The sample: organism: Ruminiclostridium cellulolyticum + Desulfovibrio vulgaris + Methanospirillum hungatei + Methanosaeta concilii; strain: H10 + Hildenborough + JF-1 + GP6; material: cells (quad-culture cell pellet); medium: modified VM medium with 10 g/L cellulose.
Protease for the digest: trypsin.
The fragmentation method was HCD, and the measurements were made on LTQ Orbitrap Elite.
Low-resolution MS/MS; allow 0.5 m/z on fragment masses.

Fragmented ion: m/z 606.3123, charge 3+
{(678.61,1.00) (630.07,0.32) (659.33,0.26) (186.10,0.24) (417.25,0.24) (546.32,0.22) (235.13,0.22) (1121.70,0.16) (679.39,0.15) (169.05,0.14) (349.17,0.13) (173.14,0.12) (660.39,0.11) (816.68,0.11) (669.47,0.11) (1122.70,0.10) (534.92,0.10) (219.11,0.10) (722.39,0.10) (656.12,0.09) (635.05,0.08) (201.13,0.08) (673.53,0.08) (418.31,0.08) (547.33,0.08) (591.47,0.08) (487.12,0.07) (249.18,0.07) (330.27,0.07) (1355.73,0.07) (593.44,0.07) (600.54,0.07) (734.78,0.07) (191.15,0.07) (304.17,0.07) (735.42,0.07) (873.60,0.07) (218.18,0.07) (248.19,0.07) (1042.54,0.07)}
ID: ANYIPHFDTVIEAQAK
Confidence in the match: 99%
Formula: C83H125N21O25 | Explained intensity: 71% | Backbone bonds with an ion: 10 of 15 | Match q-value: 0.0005 | Source protein: Extracellular solute-binding protein family 1 (Ccel_0145, B8I4H9)
Matched peaks: y2 +AK 218.18, y4 +AQ 417.25, y5 +E 546.32, y6 +I 659.33, y6++ 330.27, y10 1121.70, y11++ +H 630.07, y12 +P 1355.73, y12++ 678.61, y13++ +I 734.78, y14++ +Y 816.68, y15++ +N 873.60, b2 +AN 186.10, b3 +Y 349.17, y2-NH3 201.13, y12-H2O++ 669.47, b2-NH3 169.05, b9-NH3 1042.54, precursor-H2O+++ 600.54, y4 iso1 418.31, y5 iso1 547.33, y6 iso1 660.39, y10 iso1 1122.70